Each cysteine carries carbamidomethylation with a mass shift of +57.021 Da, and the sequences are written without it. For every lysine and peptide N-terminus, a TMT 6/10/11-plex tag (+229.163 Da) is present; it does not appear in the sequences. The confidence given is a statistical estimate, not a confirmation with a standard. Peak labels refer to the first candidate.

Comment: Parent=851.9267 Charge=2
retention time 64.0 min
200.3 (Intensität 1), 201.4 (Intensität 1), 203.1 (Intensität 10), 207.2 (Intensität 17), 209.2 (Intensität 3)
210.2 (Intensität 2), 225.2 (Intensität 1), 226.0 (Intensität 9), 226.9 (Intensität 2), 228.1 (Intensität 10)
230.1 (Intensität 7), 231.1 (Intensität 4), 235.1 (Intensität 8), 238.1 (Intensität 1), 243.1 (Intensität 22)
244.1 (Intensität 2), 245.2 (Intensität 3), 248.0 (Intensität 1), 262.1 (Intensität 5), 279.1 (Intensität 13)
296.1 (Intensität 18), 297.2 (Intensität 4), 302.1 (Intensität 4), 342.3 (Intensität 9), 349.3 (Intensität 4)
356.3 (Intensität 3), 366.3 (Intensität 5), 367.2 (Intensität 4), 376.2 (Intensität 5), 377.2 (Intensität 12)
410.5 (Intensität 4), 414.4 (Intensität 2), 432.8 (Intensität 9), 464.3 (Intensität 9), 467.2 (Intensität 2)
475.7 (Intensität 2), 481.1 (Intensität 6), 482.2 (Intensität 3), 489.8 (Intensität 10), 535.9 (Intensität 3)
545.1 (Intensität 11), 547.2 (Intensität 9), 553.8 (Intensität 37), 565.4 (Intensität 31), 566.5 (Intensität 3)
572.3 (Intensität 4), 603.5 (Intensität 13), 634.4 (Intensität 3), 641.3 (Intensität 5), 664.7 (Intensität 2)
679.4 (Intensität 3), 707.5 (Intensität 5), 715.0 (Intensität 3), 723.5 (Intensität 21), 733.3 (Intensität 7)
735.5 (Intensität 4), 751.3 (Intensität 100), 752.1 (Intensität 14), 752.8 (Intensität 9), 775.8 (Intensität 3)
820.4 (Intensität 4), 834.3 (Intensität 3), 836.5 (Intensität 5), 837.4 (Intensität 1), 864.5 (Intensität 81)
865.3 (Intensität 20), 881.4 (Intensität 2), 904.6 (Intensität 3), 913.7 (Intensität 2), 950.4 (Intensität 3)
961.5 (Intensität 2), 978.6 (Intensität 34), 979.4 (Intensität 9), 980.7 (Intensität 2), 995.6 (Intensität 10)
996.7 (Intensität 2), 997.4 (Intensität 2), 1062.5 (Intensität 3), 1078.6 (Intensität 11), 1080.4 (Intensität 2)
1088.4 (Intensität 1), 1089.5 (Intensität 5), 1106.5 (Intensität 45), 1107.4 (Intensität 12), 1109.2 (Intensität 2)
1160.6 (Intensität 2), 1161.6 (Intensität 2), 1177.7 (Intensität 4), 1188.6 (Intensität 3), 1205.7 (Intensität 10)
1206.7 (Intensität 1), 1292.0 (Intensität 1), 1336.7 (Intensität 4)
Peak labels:
751.3 b4
864.5 b5
1106.5 b7
978.6 b6
565.4 b3
723.5 a4
296.1 y2
279.1 y2-NH3
1107.4 b7 iso1
377.2 b1
1078.6 a7
1205.7 b8
464.3 b2
979.4 b6 iso1
547.2 b3-H2O
733.3 b4-H2O
481.1 y4-NH3
1089.5 b7-NH3
836.5 a5
1177.7 a8
1336.7 b9
367.2 y3
1188.6 b8-NH3
566.5 b3 iso1
482.2 y4-NH3 iso1
961.5 b6-NH3
1206.7 b8 iso1
Peptide call: FSTWINQVMAYN
Reliability: confident
Calculated mass: 1701.8388 Da; Intensity explained: 56%; From protein: Chymopasin (Ctrl, Q9ER05); Position in protein: 253-264; Taxon: Mus musculus; Precursor neutral mass: 1701.839 Da

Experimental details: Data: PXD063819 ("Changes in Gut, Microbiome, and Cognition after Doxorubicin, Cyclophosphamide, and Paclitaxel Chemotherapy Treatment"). Sample: Mus musculus. Mice were treated with chemotherapy (doxorubicin, cyclophosphamide and paclitaxel) to relate intestinal inflammation, gut microbiome changes and cognitive changes. Proteins were quantified in one TMT multiplex combining treated and control samples, split into basic-pH super-fractions. For digestion, trypsin was used. The instrument used was Orbitrap Eclipse. Fragment masses are of low resolution, good to about 0.5 m/z.